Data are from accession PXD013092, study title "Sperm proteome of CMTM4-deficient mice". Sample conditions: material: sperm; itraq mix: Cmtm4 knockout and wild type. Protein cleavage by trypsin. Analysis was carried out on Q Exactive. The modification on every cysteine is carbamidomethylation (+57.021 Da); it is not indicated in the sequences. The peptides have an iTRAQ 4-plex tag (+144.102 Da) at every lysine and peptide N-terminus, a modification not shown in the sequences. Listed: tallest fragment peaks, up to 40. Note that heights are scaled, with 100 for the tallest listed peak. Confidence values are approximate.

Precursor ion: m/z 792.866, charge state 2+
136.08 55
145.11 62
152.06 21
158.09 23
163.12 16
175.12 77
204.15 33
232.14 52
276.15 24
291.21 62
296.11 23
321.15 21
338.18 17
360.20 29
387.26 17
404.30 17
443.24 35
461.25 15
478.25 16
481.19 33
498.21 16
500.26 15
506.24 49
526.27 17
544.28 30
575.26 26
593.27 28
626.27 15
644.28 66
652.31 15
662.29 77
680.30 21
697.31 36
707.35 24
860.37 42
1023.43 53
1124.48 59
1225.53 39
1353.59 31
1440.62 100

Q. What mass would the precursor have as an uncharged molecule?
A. Applying (m/z − 1.00728) × 2 yields 1583.717 Da.

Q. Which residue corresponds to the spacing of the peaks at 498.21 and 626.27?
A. The difference is 128.06, which corresponds to glutamine (Q), residue mass 128.06.

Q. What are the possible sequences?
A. SQTTYYAQCYR
Posterior probability: 99%
Runners-up: none

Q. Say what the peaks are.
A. 175.12 is y1; 145.11 is whole tag; 1124.48 is y8; 136.08 is immonium Y; 1023.43 is y7; 232.14 is b1; 860.37 is y6; 1225.53 is y9; 697.31 is y5; 443.24 is b3-H2O; 481.19 is y3-NH3; 204.15 is a1; 1353.59 is y10; 544.28 is b4-H2O; 360.20 is b2; 707.35 is b5-H2O; 158.09 is y1-NH3; 321.15 is y2-NH3; 338.18 is y2; 498.21 is y3; 461.25 is b3; 626.27 is y4

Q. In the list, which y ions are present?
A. y1, y2, y3, y4, y5, y6, y7, y8, y9 and y10.

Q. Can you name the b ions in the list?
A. b1, b2 and b3.